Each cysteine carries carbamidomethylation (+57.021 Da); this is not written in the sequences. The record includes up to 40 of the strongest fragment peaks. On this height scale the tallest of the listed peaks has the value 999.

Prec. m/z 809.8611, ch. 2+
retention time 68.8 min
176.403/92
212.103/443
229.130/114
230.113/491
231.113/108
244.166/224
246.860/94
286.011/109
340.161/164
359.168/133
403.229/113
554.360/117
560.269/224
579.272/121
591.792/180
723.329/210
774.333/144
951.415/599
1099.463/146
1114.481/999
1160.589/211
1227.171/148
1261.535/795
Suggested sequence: GATQFYNNYDNSPK
Match confidence: secure, 99%
Modifications: none
Molecular formula: C71H99N19O25
Calculated monoisotopic mass: 1617.7059 Da
Mass error: +1.0 ppm
Intensity explained: 69%
Backbone bonds with an ion: 7 of 13
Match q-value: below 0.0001
From protein: Hypothetical metallo hydrolase (Bd2858, Q6MJC3)
Position in protein: 43-56
Stretches of unproven order: G1-T3, D10-S12, P13-K14
Peak labels:
mz,ion
212.103,b3-H2O
230.113,b3
244.166,y2
340.161,b4-H2O
560.269,y5
723.329,y6
951.415,y8
1114.481,y9
1261.535,y10

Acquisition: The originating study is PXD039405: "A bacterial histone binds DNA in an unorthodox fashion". Sample conditions: organism: Bdellovibrio bacteriovorus; material: cells; extract: whole cell extract; method: Q Exactive, HCD, 120 min gradient. Digested with trypsin. Dissociation method: HCD.